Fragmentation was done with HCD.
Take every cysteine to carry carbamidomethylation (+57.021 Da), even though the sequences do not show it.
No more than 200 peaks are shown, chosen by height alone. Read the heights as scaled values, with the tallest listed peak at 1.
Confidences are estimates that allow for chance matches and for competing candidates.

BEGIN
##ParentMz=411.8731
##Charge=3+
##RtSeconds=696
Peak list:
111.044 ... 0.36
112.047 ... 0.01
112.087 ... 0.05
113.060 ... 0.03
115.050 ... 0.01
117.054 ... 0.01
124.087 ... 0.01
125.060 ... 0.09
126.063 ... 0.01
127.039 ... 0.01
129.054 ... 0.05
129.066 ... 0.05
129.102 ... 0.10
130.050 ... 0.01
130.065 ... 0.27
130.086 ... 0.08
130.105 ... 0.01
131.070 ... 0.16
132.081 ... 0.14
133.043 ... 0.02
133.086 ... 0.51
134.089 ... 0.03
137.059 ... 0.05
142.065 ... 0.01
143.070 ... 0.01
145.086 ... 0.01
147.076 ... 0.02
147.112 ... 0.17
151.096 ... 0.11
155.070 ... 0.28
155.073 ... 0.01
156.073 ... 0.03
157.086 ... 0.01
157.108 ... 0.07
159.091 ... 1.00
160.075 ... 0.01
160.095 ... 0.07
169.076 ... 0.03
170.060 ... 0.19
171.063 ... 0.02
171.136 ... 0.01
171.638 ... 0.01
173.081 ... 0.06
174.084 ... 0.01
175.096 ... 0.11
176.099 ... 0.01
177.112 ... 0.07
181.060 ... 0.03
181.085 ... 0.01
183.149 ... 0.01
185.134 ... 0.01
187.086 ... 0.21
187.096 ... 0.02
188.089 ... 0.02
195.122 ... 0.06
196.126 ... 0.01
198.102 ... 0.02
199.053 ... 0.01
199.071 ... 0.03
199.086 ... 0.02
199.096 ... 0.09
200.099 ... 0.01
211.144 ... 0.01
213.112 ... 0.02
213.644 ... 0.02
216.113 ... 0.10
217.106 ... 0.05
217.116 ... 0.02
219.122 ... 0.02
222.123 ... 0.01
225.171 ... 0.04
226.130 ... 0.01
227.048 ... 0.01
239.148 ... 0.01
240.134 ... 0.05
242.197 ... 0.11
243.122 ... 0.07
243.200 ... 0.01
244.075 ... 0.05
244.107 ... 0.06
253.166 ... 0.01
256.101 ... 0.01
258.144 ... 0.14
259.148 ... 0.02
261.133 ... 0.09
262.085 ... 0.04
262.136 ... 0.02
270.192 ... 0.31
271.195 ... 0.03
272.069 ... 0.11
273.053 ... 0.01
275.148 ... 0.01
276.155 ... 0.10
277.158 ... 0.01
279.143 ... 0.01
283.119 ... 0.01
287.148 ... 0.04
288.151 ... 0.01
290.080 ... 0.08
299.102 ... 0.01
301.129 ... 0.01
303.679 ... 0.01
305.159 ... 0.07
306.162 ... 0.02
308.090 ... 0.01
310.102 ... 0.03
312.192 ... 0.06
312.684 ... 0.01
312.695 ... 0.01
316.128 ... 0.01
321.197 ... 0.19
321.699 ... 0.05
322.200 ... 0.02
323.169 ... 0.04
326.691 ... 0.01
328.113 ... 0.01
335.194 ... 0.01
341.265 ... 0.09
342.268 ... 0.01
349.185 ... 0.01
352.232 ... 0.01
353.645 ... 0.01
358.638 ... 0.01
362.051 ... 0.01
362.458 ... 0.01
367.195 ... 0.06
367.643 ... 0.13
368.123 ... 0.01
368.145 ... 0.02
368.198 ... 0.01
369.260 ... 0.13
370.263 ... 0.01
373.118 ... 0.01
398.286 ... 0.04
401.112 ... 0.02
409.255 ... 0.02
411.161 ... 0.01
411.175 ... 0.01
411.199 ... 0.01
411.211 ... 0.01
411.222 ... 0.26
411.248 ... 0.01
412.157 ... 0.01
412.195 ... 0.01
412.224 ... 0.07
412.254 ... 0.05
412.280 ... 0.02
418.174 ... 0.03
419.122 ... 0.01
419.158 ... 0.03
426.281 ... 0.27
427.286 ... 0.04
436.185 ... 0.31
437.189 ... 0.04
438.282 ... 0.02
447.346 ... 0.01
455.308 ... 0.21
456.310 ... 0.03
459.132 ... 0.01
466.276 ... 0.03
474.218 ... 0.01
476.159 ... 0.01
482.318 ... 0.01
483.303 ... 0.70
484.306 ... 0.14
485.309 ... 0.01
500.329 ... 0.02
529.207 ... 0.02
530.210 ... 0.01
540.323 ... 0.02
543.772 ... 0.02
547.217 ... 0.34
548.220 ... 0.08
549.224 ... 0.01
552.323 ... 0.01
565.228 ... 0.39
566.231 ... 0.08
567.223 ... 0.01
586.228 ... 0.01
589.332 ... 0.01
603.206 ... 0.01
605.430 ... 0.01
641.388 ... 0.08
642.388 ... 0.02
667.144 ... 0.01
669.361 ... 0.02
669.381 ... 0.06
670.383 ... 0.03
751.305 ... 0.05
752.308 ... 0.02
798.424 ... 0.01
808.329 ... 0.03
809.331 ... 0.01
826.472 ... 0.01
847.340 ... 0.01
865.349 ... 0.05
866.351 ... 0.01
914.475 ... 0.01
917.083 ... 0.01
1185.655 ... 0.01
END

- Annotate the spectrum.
  147.112: y1 +K
276.155: y2 +E
436.185: y3 +C
565.228: y4 +E
283.119: y4(2+)
751.305: y5 +W
808.329: y6 +G
865.349: y7 +G
270.192: b2 +RI
369.260: b3 +V
185.134: b3(2+)
426.281: b4 +G
213.644: b4(2+)
483.303: b5 +G
669.381: b6 +W
335.194: b6(2+)
798.424: b7 +E
129.102: y1-H2O
130.086: y1-NH3
258.144: y2-H2O
418.174: y3-H2O
419.158: y3-NH3
547.217: y4-H2O
367.643: y5-NH3(2+)
847.340: y7-H2O
253.166: b2-NH3
352.232: b3-NH3
409.255: b4-NH3
466.276: b5-NH3
242.197: a2
341.265: a3
398.286: a4
455.308: a5
641.388: a6
115.050: int. GG
216.113: int. GW-CO
244.107: int. GW
262.085: int. EC-CO
272.069: int. EC-H2O
290.080: int. EC
301.129: int. GGW
316.128: int. WE
401.112: int. ECE-H2O
419.122: int. ECE
476.159: int. WEC
112.087: imm(R-NH3)
133.043: imm(C(cam))
159.091: imm(W)
160.095: imm(W) 13C
217.116: int. GW-CO 13C
243.200: a2 13C
259.148: y2-H2O 13C
271.195: b2 13C
277.158: y2 13C
342.268: a3 13C
368.145: y5-NH3(2+) 13C
370.263: b3 13C
427.286: b4 13C
437.189: y3 13C
456.310: a5 13C
484.306: b5 13C
485.309: b5 13C2
548.220: y4-H2O 13C
549.224: y4-H2O 13C2
566.231: y4 13C
642.388: a6 13C
670.383: b6 13C
752.308: y5 13C
809.331: y6 13C
866.351: y7 13C

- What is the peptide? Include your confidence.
  #1 RIVGGWECEK (prob. 0.99)

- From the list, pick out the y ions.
  y1, y2, y3, y4, y5, y6 and y7.

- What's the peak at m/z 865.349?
  What appears at m/z 865.349 is y7, namely the last 7 residues (GGWECEK), charge 1+.

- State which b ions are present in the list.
  b2, b3, b4, b5, b6 and b7.

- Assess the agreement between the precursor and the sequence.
  Theory gives m/z 411.8730; the error is then +0.2 ppm.